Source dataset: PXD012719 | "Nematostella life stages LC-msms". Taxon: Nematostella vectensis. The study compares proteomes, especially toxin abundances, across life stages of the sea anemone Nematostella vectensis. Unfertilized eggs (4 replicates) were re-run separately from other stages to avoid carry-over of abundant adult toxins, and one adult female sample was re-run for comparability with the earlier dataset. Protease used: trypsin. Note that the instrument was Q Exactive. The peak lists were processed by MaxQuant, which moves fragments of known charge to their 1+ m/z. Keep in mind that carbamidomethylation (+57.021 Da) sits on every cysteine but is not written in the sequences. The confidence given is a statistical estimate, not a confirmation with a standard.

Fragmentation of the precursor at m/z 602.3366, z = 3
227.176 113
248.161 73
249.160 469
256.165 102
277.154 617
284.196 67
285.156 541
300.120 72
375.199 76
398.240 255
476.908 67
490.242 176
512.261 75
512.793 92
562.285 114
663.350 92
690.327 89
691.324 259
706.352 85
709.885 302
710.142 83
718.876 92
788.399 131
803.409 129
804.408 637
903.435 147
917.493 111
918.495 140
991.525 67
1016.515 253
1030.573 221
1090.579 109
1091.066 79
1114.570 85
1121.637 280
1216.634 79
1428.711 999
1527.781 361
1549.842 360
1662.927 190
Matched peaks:
- y2 +TK, 248.161
- y10++, 512.793
- y11 +P, 1121.637
- y13++ +EW, 718.876
- y14 +L, 1549.842
- y15 +L, 1662.927
- b3 +AAL, 256.165
- b8, 918.495
- y13-H2O++, 709.885
Top candidate: AALLEWPHAVGIALDTK (0.90)
Mods: none; Formula: C84H133N21O23; Calculated monoisotopic mass: 1803.9883 Da; Mass error: -0.2 ppm; Intensity explained: 20%; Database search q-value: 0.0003; From protein: Pyruvate kinase (NEMVEDRAFT_v1g157664, A7RER9); Residues: 97-113; Residues whose order the peaks leave open: E5-W6, A9-D15, T16-K17